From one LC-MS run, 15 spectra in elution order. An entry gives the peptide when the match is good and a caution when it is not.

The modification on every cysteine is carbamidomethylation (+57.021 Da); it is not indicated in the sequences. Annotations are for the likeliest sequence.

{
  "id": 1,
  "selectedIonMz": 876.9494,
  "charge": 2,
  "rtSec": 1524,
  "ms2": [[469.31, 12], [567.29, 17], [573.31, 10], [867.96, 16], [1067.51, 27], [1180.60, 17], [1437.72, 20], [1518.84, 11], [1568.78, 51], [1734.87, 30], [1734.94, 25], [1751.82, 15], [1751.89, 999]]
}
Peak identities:
y4: 567.29
y8: 1067.51
y9: 1180.60
y11: 1437.72
y12: 1568.78
b5: 573.31
Ranking:
  AIMKEIEENKTQYR (0.90)
Protein's organism: Chryseobacterium nematophagum

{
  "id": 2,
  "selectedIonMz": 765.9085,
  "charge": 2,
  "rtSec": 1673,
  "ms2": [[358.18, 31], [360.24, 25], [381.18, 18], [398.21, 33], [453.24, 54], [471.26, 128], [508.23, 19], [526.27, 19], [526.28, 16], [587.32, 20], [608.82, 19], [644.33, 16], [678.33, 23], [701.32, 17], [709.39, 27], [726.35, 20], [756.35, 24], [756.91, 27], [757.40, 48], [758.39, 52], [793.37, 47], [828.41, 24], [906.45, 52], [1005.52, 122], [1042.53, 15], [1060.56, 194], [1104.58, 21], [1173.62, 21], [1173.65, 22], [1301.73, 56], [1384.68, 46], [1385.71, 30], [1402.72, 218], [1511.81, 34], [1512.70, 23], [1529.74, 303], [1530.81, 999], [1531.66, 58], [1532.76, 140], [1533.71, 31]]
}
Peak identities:
y3: 360.24
y9: 1060.56
y10: 1173.62
y10^2: 587.32
y11: 1301.73
b3: 358.18
b4: 471.26
y9-H2O: 1042.53
b4-H2O: 453.24
precursor-H2O^2: 756.91
precursor-NH3^2: 757.40
precursor: 1530.81
Ranking:
  NDKLPNFLNDKGR (0.90)
Protein's organism: Chryseobacterium nematophagum

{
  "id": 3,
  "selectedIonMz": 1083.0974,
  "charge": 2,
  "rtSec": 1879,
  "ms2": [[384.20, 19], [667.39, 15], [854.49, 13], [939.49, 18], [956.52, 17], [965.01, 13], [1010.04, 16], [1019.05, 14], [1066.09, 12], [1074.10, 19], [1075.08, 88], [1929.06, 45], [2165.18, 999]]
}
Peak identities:
y18: 1929.06
y18^2: 965.01
b3: 384.20
b6: 667.39
b19^2: 1010.04
y18-NH3^2: 956.52
precursor-H2O^2: 1074.10
precursor: 2165.18
Ranking:
  VHFIGLVSNGGVHSHINHLK (0.60)
  something else (0.40)

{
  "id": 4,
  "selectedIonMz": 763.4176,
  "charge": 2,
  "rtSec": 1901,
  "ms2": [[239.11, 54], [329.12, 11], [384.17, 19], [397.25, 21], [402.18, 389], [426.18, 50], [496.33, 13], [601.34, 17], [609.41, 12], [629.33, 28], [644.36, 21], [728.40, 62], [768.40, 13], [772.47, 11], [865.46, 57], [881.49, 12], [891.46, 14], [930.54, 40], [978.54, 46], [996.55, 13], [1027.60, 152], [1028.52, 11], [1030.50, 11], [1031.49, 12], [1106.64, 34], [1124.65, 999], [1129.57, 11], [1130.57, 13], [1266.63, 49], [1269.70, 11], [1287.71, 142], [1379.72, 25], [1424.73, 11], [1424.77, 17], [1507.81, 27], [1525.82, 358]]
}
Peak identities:
y3: 397.25
y4: 496.33
y5: 609.41
y6: 772.47
y8: 930.54
y9: 1027.60
y10: 1124.65
y11: 1287.71
y11^2: 644.36
y12: 1424.77
b2: 239.11
b3: 402.18
b9: 1030.50
b10: 1129.57
b11: 1266.63
b12: 1379.72
y10-H2O: 1106.64
y11-H2O: 1269.70
b3-H2O: 384.17
precursor: 1525.82
int(PPGTYL): 629.33
b10 M+1: 1130.57
Ranking:
  THYPPGTYLVHLK (0.99)
Protein's organism: Chryseobacterium nematophagum

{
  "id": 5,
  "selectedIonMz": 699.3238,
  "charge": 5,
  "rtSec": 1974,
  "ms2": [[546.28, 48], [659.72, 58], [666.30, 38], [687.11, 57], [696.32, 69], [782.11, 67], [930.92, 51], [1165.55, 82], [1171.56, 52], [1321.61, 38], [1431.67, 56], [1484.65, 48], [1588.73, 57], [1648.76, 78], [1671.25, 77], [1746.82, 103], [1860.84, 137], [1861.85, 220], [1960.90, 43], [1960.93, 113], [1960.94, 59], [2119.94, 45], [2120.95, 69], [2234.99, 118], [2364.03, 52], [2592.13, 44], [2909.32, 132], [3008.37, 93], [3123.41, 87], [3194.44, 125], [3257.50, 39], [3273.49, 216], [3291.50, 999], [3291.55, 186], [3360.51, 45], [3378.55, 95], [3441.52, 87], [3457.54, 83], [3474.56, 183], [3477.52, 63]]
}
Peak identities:
y4: 546.28
y11: 1431.67
y14: 1746.82
y15: 1861.85
y16: 1960.93
y17: 2120.95
y18: 2234.99
y19: 2364.03
y21: 2592.13
y26: 3123.41
y27: 3194.44
y28: 3291.50
y29: 3378.55
y27-H2O^2: 1588.73
y28-H2O: 3273.49
y29-H2O: 3360.51
Ranking:
  NSPANTSTKDLENCVDVSEHQEKTFDHFSR (0.90)
Protein's organism: Chryseobacterium nematophagum

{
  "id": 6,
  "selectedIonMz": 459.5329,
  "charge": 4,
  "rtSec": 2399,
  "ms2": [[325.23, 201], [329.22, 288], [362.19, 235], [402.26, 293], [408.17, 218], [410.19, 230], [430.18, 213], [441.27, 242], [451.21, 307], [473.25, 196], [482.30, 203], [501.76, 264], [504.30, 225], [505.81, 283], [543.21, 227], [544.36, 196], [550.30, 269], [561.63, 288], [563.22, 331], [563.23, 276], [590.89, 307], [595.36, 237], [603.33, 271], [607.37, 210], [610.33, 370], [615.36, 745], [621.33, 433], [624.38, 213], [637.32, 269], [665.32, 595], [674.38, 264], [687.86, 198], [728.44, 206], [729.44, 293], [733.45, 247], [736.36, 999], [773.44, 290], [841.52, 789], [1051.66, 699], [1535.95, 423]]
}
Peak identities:
y5: 615.36
y6: 728.44
y7: 841.52
y9: 1051.66
y14: 1535.95
b9^2: 441.27
Ranking:
  SVLAGDLKPIIISPQKR (0.90)
Protein's organism: Chryseobacterium nematophagum

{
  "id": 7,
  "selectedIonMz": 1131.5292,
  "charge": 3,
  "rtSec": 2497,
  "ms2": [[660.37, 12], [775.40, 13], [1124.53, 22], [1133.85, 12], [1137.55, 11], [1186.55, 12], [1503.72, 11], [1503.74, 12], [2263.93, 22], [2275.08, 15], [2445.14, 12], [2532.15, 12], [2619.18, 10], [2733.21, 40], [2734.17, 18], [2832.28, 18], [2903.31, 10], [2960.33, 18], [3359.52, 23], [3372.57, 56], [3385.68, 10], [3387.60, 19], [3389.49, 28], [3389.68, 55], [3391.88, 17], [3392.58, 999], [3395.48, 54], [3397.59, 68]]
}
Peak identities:
y15: 1503.72
y27: 2733.21
y28: 2832.28
y29: 2903.31
y30: 2960.33
b7: 660.37
b8: 775.40
precursor: 3392.58
Ranking:
  VFSVGAVDSSGNPSSFTSYGPNSAGM[Oxidation]IKPDGSTR (0.60)
  something else (0.40)

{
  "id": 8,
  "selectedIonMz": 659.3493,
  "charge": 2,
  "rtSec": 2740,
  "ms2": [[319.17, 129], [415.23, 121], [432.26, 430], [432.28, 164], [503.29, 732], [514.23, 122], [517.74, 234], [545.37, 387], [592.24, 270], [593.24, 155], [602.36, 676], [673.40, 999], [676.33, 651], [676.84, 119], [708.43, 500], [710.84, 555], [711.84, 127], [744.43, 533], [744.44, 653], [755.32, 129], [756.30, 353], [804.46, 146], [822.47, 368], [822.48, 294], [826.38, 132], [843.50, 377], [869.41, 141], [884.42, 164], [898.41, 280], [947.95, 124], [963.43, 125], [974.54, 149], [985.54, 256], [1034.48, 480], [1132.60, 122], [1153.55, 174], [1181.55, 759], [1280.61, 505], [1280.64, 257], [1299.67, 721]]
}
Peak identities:
y4: 432.28
y5: 545.37
y6: 708.43
y7: 822.47
y8: 985.54
y9: 1132.60
y7-H2O: 804.46
b5-H2O: 592.24
b5-NH3: 593.24
b6-H2O: 755.32
b6-NH3: 756.30
b10-H2O: 1153.55
Ranking:
  QGFYNYILATK (0.99)
Further peaks fit a co-eluting peptide: RADGNPNTHAFVASPEMVAAVAISGR (4+, m/z 660.34): y3 319.17, y4 432.26, y5 503.29, b5 514.23, y6 602.36, y7 673.40, y8 744.43, b8 826.38, y9 843.50, b9 963.43, y10 974.54, b10 1034.48, b11 1181.55, b12 1280.61

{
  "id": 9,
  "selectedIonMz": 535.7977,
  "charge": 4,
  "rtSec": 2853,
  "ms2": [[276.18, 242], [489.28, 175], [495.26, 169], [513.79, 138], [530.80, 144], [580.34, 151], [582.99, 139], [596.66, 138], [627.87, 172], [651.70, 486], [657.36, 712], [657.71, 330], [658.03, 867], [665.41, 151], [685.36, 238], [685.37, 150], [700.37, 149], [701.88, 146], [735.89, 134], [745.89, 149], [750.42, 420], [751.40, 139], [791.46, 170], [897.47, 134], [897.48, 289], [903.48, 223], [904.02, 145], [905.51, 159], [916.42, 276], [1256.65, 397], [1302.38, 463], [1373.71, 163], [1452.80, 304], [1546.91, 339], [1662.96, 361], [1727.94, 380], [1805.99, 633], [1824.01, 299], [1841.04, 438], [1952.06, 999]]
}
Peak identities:
y6: 750.42
y7: 897.48
y12: 1452.80
y14: 1727.94
y15: 1841.04
y16^3: 657.36
y15-NH3: 1824.01
y16-H2O: 1952.06
Ranking:
  GIELFKEALNKFNTYKPK (0.90)

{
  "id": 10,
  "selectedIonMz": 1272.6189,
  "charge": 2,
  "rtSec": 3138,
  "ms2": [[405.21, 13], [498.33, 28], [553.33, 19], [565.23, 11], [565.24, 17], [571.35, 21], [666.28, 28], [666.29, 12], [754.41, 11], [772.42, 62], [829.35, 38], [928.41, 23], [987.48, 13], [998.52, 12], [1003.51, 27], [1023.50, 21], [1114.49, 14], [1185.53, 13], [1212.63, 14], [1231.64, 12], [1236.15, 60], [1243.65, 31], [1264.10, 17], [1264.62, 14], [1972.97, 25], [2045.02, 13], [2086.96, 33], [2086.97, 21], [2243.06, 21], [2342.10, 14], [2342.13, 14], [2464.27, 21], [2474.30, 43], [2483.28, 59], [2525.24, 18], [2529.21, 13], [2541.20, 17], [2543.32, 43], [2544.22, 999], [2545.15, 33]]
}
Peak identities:
y4: 405.21
y5: 565.24
y6: 666.29
y7: 829.35
y8: 928.41
y9: 1114.49
y10: 1185.53
y20: 2086.96
y22: 2243.06
y23: 2342.13
b6: 571.35
b9: 772.42
b13: 1231.64
b6-H2O: 553.33
b9-H2O: 754.41
precursor-NH3^2: 1264.10
precursor: 2544.22
Ranking:
  TTVGVLGGSPTNFGAAWVYTCGSNK (0.99)
Protein's organism: Chryseobacterium nematophagum

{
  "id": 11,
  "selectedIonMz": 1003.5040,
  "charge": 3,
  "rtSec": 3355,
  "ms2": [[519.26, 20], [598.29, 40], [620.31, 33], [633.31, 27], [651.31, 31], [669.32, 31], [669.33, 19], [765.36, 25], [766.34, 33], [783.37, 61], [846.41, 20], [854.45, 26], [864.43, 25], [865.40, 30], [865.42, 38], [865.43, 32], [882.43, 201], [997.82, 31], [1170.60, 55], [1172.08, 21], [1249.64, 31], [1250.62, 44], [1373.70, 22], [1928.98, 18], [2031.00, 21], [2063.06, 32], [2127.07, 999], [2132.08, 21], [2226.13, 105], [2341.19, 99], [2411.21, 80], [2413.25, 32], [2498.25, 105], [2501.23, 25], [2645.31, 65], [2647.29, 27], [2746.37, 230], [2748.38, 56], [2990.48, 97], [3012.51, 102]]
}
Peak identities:
y17: 1928.98
y19: 2127.07
y20: 2226.13
y21^2: 1170.60
y22: 2411.21
y23: 2498.25
y23^2: 1249.64
y24: 2645.31
y25: 2746.37
y25^2: 1373.70
b5: 598.29
b6: 669.32
b7: 783.37
b8: 882.43
y19-CH4SO: 2063.06
b6-H2O: 651.31
b7-H2O: 765.36
b7-NH3: 766.34
b8-H2O: 864.43
b8-NH3: 865.40
a8: 854.45
precursor-NH3^3: 997.82
Ranking:
  YVTFSANVPTGDVDYLM[Oxidation]VRPMGTFAIK (0.60)
  YVTFSANVPTGDVDYLMVRPM[Oxidation]GTFAIK (0.30)
Protein's organism: Chryseobacterium nematophagum

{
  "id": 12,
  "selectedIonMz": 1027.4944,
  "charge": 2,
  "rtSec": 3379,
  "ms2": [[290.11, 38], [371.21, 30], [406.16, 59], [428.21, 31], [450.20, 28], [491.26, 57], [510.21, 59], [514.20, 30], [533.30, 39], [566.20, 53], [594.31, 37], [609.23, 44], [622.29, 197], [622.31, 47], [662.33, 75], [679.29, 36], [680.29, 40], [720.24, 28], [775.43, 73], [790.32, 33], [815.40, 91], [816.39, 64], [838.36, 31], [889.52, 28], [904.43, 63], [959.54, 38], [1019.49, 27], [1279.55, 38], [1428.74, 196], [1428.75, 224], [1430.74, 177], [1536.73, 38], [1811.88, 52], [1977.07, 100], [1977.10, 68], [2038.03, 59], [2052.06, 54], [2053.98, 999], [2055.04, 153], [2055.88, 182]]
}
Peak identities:
y5: 533.30
y6: 662.33
y7: 775.43
y9: 959.54
y16: 1811.88
b7: 679.29
b13: 1279.55
y15-NH3^2: 816.39
precursor: 2053.98
Ranking:
  GGGAYICGEETALLESLEGK (0.90)
Protein's organism: Chryseobacterium nematophagum

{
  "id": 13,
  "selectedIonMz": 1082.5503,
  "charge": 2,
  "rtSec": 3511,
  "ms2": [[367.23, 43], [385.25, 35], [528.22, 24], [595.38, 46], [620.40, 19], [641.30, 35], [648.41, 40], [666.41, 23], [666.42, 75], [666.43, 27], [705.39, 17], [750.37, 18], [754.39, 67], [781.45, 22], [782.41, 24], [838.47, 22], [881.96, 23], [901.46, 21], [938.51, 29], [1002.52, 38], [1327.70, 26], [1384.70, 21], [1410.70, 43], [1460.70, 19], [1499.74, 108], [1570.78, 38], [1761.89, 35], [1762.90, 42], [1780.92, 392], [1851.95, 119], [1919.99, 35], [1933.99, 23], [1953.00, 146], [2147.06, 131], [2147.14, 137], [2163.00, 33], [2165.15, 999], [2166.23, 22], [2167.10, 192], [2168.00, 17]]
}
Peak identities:
y9: 1002.52
y12: 1410.70
b4: 528.22
b5: 641.30
b6: 754.39
b7: 901.46
b12: 1460.70
Ranking:
  NEHFLIFNFPNSDISLTR (0.90)
Protein's organism: Chryseobacterium nematophagum

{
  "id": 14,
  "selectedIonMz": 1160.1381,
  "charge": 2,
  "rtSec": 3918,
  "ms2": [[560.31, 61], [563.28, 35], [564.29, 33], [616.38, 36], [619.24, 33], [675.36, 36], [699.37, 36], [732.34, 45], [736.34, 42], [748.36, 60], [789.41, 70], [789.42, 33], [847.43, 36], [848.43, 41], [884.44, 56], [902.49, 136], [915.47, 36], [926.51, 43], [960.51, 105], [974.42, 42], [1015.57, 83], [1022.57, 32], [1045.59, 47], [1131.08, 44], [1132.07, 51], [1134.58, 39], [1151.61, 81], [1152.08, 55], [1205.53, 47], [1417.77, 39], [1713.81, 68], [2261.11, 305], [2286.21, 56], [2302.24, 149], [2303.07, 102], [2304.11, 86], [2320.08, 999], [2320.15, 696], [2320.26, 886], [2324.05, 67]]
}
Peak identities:
y6: 675.36
y7: 789.41
y8: 902.49
y9: 1015.57
b5: 563.28
b7: 748.36
b8: 847.43
b9: 960.51
b11: 1134.58
b14: 1417.77
precursor-NH3^2: 1151.61
Ranking:
  IYNATGQVISSGIILNNSIDVK (0.90)
Protein's organism: Chryseobacterium nematophagum

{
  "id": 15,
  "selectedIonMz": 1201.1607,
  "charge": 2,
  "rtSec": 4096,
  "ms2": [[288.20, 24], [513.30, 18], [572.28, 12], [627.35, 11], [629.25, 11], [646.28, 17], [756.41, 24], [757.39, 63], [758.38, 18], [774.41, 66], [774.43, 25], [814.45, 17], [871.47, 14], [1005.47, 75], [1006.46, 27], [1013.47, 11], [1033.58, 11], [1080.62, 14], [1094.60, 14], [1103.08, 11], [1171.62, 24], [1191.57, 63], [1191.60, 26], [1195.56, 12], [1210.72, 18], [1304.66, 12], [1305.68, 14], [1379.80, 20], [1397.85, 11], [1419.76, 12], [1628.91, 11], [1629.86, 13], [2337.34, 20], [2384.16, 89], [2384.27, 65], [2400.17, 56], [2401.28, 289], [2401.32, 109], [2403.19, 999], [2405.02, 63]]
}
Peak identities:
y9: 1005.47
y11: 1191.57
y12: 1304.66
y15^2: 814.45
b5: 513.30
b6: 627.35
b7: 774.41
b8: 871.47
b11: 1210.72
b7-H2O: 756.41
b7-NH3: 757.39
b10-NH3: 1080.62
b13-NH3: 1379.80
precursor: 2401.28
Ranking:
  TLLANNFPIIISVPTM[Oxidation]LDPMGK (0.45)
  TLLANNFPIIISVPTMLDPM[Oxidation]GK (0.45)
Protein's organism: Chryseobacterium nematophagum

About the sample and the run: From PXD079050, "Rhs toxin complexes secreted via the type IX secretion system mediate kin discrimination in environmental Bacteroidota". The sample is from Chryseobacterium nematophagum. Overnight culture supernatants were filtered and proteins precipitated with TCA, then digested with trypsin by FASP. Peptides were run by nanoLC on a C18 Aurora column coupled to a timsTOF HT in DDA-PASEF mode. Sample conditions: material: culture supernatant (secreted proteins); genotype: wild type; time: overnight culture; extract: TCA precipitation. The digest was prepared with trypsin. Instrument | timsTOF HT.